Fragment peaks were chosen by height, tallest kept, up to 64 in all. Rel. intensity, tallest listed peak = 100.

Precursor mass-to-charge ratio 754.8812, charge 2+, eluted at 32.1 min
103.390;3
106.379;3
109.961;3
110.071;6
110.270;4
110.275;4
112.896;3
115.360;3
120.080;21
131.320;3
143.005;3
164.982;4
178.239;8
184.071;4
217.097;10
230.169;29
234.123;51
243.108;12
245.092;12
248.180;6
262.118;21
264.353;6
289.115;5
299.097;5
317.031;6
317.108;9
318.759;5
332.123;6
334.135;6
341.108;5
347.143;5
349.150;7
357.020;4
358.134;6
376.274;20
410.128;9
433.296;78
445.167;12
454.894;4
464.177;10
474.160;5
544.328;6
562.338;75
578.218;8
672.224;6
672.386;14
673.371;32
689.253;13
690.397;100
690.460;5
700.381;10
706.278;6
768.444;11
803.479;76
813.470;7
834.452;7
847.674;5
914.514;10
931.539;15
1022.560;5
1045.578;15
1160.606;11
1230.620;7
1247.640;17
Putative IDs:
1. NFSDNQLQEGK[+229.1629] [0.99]
Modifications: a TMT 6/10/11-plex tag on K11 | Molecular formula: C61[13C]4H102N17[15N]O23 | Cleavages seen: 9 of 10 | From protein: Transgelin (TAGLN2, A0ABI7XMM5) | Organism: Felis catus | Precursor neutral mass: 1507.748 Da | Residues the ladder does not order: N1-F2
Identified fragments:
103.390;3 [?]
106.379;3 [?]
109.961;3 [?]
110.071;6 [?]
110.270;4 [?]
110.275;4 [?]
112.896;3 [?]
115.360;3 [?]
120.080;21 [F immonium]
131.320;3 [?]
143.005;3 [?]
164.982;4 [?]
178.239;8 [?]
184.071;4 [?]
217.097;10 [?]
230.169;29 [intact tag]
234.123;51 [a(2)+]
243.108;12 [internal-NQ]
245.092;12 [b(2)-NH3+]
248.180;6 [?]
262.118;21 [b(2)+]
264.353;6 [?]
289.115;5 [?]
299.097;5 [internal-SDN-H2O]
317.031;6 [?]
317.108;9 [internal-SDN]
318.759;5 [?]
332.123;6 [b(3)-NH3+]
334.135;6 [?]
341.108;5 [?]
347.143;5 [?]
349.150;7 [b(3)+]
357.020;4 [?]
358.134;6 [internal-DNQ]
376.274;20 [y(1)+]
410.128;9 [?]
433.296;78 [y(2)+]
445.167;12 [internal-SDNQ]
454.894;4 [?]
464.177;10 [b(4)+]
474.160;5 [?]
544.328;6 [y(3)-H2O+]
562.338;75 [y(3)+]
578.218;8 [b(5)+]
672.224;6 [?]
672.386;14 [y(4)-H2O+]
673.371;32 [y(4)-NH3+]
689.253;13 [b(6)-NH3+]
690.397;100 [y(4)+]
690.460;5 [?]
700.381;10 [?]
706.278;6 [b(6)+]
768.444;11 [?]
803.479;76 [y(5)+]
813.470;7 [?]
834.452;7 [?]
847.674;5 [?]
914.514;10 [y(6)-NH3+]
931.539;15 [y(6)+]
1022.560;5 [?]
1045.578;15 [y(7)+]
1160.606;11 [y(8)+]
1230.620;7 [y(9)-NH3+]
1247.640;17 [y(9)+]

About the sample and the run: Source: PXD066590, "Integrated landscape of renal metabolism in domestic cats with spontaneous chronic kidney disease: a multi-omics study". Organism of origin: Felis catus. Sample conditions: material: kidney cortex. Protein digestion was performed with trypsin. The experiment used Orbitrap Fusion Lumos as its mass spectrometer.